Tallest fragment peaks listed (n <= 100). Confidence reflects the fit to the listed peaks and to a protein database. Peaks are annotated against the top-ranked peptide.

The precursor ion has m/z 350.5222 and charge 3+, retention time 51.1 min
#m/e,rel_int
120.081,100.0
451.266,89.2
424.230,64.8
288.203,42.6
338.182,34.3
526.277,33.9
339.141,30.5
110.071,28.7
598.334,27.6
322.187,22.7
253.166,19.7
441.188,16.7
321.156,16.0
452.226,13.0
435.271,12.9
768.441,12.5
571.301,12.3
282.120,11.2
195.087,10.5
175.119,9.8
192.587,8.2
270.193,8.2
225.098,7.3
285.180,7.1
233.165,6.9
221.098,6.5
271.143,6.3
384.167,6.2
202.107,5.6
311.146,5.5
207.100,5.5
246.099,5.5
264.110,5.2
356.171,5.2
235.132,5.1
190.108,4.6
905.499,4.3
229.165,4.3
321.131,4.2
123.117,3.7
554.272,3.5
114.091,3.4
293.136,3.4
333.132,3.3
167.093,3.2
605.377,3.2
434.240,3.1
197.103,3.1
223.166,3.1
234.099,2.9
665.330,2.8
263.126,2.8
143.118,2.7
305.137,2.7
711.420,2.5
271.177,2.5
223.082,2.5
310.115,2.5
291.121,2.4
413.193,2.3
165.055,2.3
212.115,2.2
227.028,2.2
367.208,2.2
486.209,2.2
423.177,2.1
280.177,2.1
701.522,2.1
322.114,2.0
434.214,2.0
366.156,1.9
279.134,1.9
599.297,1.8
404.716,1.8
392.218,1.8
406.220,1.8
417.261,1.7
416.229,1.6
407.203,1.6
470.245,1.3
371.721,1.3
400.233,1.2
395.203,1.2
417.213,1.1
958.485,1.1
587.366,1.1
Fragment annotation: 338.182: y2 | 451.266: y3 | 598.334: y4 | 711.420: y5 | 768.441: y6 | 905.499: y7 | 282.120: b3 | 339.141: b4 | 452.226: b5 | 599.297: b6 | 321.156: y2-NH3 | 434.240: y3-NH3 | 264.110: b3-H2O | 321.131: b4-H2O | 434.214: b5-H2O | 311.146: a4 | 424.230: a5 | 571.301: a6 | 167.093: int HG-CO | 195.087: int HG | 197.103: int SH-CO | 225.098: int SH | 270.193: int LR | 395.203: int SHGL | 417.261: int FLR | 110.071: imm H | 120.081: imm F
Top hit: GSHGLFLRY
Reliability: 0.99
Modifications: none
Elemental formula: C49H72N14O12
Calculated mass: 1048.5454 Da
Error: -0.6 ppm
Explained intensity: 61%
Protein match: GPI-anchor transamidase component GPAA1 (GPAA1, O43292)
Location: 304-312
Neutral mass: 1048.545 Da
Residues the ladder does not order: G1-S2, R8-Y9

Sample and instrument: The sample derives from Homo sapiens. Sample details: material: lung tumor tissue; clinical group: non-small cell lung carcinoma; extract: MHC class I immunoprecipitation (W6/32), eluted peptides. Protease: none. For these measurements the instrument was orbitrap.